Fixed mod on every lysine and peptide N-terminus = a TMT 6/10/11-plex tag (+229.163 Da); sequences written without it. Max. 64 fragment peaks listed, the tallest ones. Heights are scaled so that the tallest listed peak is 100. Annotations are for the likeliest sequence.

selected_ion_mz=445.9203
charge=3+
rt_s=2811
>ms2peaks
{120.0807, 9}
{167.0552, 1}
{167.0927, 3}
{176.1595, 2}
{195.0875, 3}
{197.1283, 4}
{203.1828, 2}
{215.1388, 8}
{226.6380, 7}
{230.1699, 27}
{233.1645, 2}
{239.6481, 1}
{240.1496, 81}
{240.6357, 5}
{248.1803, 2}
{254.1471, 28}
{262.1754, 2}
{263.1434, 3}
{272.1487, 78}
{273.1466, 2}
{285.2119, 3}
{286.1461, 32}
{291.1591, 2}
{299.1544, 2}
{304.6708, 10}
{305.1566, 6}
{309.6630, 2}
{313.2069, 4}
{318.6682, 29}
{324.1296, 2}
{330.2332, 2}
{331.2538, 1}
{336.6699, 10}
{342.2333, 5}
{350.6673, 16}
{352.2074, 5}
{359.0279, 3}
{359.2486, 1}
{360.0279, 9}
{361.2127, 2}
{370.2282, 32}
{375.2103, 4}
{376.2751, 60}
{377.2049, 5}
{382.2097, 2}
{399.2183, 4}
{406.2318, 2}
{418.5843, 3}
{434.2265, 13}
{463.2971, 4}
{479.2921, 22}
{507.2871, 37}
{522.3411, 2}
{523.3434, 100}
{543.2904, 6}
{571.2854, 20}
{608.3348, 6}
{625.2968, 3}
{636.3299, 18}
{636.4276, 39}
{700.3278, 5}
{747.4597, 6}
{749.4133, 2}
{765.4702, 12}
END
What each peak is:
- y(2), 523.3434
- y(1), 376.2751
- y(3), 636.4276
- b(3)-CH4SO, 507.2871
- b(3)²⁺, 286.1461
- b(2)-CH4SO, 370.2282
- intact tag, 230.1699
- b(3), 571.2854
- b(4)-CH4SO, 636.3299
- b(4)²⁺, 350.6673
- b(2), 434.2265
- y(4), 765.4702
- immonium F, 120.0807
- y(4)-H2O, 747.4597
- a(3), 543.2904
- b(1), 377.2049
- b(4), 700.3278
- internal-GHE, 324.1296
- b(5)-CH4SO, 749.4133
- a(2), 406.2318
- y(2)²⁺, 262.1754
- y(1)-NH3, 359.2486
Interpretation: M[Oxidation]GHELFK (99%)
Mods: oxidation on M1; Theoretical neutral mass: 1334.7422 Da; Matched intensity: 54%; Backbone bonds with an ion: 6 of 6; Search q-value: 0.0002; Source protein: Succinate--CoA ligase [ADP/GDP-forming] subunit alpha, mitochondrial (Scsalpha1, Q94522); Position in protein: 314-320; Neutral mass: 1334.739 Da

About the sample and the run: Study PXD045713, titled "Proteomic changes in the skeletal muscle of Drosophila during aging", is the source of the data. Organism: Drosophila melanogaster. Sample details: run type: fraction series; strain: w1118; material: thorax (skeletal muscle), male; mixed conditions: age 1 week and 8 weeks; fraction: 1. Enzyme: trypsin. Instrument: Orbitrap Fusion (fragmentation by HCD).